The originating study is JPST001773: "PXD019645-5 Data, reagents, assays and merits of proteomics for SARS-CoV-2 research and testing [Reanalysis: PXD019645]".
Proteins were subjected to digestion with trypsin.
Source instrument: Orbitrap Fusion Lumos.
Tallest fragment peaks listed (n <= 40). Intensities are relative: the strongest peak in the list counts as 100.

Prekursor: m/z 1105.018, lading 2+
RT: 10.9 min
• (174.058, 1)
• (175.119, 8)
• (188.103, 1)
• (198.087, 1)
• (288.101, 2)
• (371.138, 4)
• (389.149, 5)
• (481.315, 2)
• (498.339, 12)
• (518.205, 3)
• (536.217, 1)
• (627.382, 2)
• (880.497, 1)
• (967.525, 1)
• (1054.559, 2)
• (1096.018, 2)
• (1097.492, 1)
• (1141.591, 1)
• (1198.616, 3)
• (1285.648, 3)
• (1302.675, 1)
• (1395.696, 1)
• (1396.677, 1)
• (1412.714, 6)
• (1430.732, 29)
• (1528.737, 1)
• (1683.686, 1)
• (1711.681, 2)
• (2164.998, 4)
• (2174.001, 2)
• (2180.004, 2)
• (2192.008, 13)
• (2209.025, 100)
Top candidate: (+42.01)-MNTFQDQSGSSSNREPLLR, almost certain, 99%
Modified residues: acetylation on the N-terminus
Theoretical neutral mass: 2208.0229 Da
Matched intensity: 87%
Bonds covered: 9 of 18
Measured neutral mass: 2208.021 Da
Order not shown by the fragments: Q5-D6, S8-R14, P16-L18
What each peak is:
y1 175.119
y4 498.339
y5 627.382
y12 1302.675
y13 1430.732
b1 174.058
b2 288.101
b3 389.149
b4 536.217
b15 1711.681
y4-17 481.315
y7-17 880.497
y8-17 967.525
y9-17 1054.559
y10-17 1141.591
y11-17 1198.616
y12-17 1285.648
y13-18 1412.714
y14-17 1528.737
b3-18 371.138
b4-18 518.205
prec-18^2 1096.018
prec 2209.025